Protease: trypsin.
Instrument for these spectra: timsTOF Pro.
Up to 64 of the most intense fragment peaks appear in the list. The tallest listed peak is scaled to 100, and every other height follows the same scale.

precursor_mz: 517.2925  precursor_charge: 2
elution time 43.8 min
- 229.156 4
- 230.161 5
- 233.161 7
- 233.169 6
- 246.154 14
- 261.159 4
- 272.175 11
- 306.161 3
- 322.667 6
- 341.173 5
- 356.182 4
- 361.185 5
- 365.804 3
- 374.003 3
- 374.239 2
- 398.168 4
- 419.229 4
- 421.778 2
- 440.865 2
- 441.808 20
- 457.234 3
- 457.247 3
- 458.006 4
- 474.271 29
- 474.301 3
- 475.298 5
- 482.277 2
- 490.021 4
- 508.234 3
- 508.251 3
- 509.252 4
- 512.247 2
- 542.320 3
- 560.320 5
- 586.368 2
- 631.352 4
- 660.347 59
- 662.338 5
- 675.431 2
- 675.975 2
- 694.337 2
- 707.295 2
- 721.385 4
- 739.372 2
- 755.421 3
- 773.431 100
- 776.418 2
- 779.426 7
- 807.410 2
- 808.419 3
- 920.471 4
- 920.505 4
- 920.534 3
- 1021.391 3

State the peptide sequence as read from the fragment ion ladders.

The precursor m/z of 517.2925 at charge 2+ translates to a neutral mass of 1032.570 Da.

The y series is read from the C-terminus and starts from water plus a proton (19.018):
y2 246.154: +227.136 = a gap that may be A + R, or L/I + N, or Q + V (this step gives no order)
y3 361.185: +115.031 = D
y4 474.271: +113.086 = L/I
y5 660.347: +186.076 = W
y6 773.431: +113.084 = L/I
y7 920.505: +147.074 = F
Mass difference, last y ion to MH+: 113.07 = L/I

b ions read from the N-terminal end; the starting point is a proton (1.007):
b2 261.159: +260.152 = a gap that may be F + L/I (this step gives no order)
b3 374.239: +113.080 = L/I
b4 560.320: +186.081 = W

Result: LFLWLD[227.136], incomplete where a mass is shown. L is written for L/I.

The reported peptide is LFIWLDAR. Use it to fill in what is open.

AR weighs 227.138, for the gap of 227.136.
Calculated mass 1032.576 Da; observed 1032.570 Da.

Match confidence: 99%
Annotation:
* 773.431 = y6+
* 660.347 = y5+
* 474.271 = y4+
* 246.154 = y2+
* 233.161 = a2+
* 361.185 = y3+
* 560.320 = b4+
* 920.505 = y7+
* 261.159 = b2+
* 542.320 = b4-H2O+
* 457.234 = y4-NH3+
* 755.421 = y6-H2O+
* 374.239 = b3+